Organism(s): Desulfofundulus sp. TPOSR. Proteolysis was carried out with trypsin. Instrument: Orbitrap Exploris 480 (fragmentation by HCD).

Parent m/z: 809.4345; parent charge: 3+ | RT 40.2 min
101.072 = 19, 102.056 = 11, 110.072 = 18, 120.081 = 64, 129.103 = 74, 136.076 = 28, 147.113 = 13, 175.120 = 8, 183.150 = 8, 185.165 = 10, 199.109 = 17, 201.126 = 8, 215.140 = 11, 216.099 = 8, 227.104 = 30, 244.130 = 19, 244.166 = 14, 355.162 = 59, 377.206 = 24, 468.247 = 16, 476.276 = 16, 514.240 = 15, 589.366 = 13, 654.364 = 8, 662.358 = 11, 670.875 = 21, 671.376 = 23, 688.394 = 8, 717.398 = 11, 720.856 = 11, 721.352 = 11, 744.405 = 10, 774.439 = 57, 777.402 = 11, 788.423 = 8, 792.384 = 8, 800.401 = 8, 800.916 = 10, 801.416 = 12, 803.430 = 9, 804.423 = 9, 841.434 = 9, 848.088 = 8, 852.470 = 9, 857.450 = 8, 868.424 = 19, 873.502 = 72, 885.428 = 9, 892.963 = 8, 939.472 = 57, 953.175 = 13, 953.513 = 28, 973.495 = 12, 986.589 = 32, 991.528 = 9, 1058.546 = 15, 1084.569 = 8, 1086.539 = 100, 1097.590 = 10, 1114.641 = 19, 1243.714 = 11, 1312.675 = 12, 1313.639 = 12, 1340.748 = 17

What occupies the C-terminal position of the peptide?
Lysine, written K.

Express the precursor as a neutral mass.
That works out to 2425.282 Da: (m/z − 1.00728) × 3.

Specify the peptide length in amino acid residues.
Its length is 22 residues.

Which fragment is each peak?
147.113,y1
377.206,y3
476.276,y4
589.366,y5
774.439,y7
873.502,y8
986.589,y9
1114.641,y10
1243.714,y11
1340.748,y12
670.875,y12++
744.405,y13++
514.240,b4
868.424,b8
939.472,b9
1086.539,b10
720.856,b13++
777.402,b14++
129.103,y1-H2O
662.358,y12-NH3++
1058.546,a10
803.430,precursor-H2O+++
199.109,PT internal
201.126,VT internal
227.104,PE internal
355.162,PEQ internal
468.247,PEQI internal
101.072,Q immonium
102.056,E immonium
110.072,H immonium
120.081,F immonium
671.376,y12++ iso1
721.352,b13++ iso1

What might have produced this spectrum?
TQFHPTGVAFPEQIVGQLVTEK
Certainty: near certain

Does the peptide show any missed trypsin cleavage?
Missed sites: 0.

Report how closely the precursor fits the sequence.
Taking 809.4287 as the calculated m/z, the error equals +7.2 ppm.

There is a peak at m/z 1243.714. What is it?
m/z 1243.714 is assigned as y11, that is, the last 11 residues (EQIVGQLVTEK), charge 1+.